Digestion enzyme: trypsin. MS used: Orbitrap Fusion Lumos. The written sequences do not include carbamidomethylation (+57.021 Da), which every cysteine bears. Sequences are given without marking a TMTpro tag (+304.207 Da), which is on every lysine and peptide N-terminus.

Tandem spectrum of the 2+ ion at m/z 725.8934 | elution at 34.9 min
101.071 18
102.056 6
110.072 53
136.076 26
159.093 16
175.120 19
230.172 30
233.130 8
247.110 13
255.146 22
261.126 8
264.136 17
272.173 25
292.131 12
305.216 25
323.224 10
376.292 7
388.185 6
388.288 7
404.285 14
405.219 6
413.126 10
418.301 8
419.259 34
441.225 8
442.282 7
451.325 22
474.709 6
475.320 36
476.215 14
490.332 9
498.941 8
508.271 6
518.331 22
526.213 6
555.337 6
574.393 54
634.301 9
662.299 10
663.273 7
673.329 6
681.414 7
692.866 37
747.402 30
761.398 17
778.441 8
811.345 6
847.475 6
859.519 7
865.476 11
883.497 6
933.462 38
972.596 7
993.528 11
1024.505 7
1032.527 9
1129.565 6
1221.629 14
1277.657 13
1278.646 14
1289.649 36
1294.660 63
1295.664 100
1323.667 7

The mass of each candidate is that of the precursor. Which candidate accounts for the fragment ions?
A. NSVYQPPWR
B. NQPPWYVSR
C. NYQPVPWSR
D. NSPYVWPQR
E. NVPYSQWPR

Answer: E

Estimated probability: 99%
What each peak is:
101.071 immonium Q
136.076 immonium Y
159.093 immonium W
175.120 y(1)
255.146 y(2)-NH3
272.173 y(2)
305.216 intact tag
419.259 b(1)
441.225 y(3)-NH3
476.215 internal PYSQ
490.332 a(2)
518.331 b(2)
662.299 internal PYSQW
778.441 b(4)
847.475 b(5)-H2O
865.476 b(5)
933.462 y(7)
993.528 b(6)
1032.527 y(8)